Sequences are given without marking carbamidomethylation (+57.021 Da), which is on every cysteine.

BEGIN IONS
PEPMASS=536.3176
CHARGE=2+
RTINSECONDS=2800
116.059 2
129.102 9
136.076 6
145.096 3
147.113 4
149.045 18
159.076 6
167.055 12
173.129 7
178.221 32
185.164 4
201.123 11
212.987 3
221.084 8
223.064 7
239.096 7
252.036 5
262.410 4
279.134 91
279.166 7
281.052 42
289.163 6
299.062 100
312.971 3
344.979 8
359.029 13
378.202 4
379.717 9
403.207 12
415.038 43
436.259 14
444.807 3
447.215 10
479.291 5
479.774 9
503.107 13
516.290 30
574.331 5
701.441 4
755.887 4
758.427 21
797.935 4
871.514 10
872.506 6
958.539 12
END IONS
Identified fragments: 289.163 (y(3) +GGR), 403.207 (y(4) +N), 516.290 (y(5) +L), 758.427 (y(6) +K(gg)), 379.717 (y(6)++), 871.514 (y(7) +L), 436.259 (y(7)++), 958.539 (y(8) +S), 479.774 (y(8)++), 201.123 (b(2) +LS), 173.129 (a(2))
Interpretation: LSLK(gg)LNGGR - near certain
Chemical formula: C45H82N16O14
Matched intensity: 22%
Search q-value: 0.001
From protein: Small nuclear ribonucleoprotein G (SNRPG, P62308)
Location: 17-25
Protein's organism: Homo sapiens
Precursor neutral mass: 1070.621 Da

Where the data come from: The biological source of the sample is Homo sapiens. Enzyme: trypsin. Instrument: Orbitrap Fusion Lumos; fragmentation: HCD.